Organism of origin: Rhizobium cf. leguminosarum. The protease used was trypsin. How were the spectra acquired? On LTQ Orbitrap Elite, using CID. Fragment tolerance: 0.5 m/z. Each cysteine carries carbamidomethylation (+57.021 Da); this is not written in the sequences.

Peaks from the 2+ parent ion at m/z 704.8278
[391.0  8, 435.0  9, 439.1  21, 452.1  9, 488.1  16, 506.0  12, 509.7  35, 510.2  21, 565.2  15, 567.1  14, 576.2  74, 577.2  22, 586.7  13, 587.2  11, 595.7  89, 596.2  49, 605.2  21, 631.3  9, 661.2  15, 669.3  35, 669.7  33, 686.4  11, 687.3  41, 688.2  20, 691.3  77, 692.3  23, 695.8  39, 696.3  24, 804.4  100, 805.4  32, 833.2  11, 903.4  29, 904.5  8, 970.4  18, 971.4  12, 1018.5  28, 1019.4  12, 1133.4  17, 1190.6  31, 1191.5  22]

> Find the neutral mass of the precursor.
1407.641 Da [(m/z − 1.00728) × 2].

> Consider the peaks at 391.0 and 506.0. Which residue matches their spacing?
Difference 115.0, in line with aspartate (D) (residue mass 115.0).

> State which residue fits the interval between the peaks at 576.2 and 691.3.
Taking the difference yields 115.1, in agreement with aspartate (D), residue mass 115.0.

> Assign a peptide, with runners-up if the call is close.
AFGDDVIDHYTR, 99%

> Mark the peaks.
ion	m/z
b4	391.0
y3	439.1
y7++	452.1
b5-H2O	488.1
b5	506.0
y8++	509.7
y4	576.2
y4 isotope	577.2
b6-H2O	587.2
y10++	595.7
b6	605.2
y11++	669.3
y5	691.3
y5 isotope	692.3
p-H2O++	695.8
y6	804.4
y6 isotope	805.4
b8	833.2
y7	903.4
y7 isotope	904.5
b9	970.4
b9 isotope	971.4
y8	1018.5
y8 isotope	1019.4
y9 or b10	1133.4
y10	1190.6
y10 isotope	1191.5

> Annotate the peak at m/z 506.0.
m/z 506.0 is assigned as b5, that is, the first 5 residues (AFGDD), charge 1+.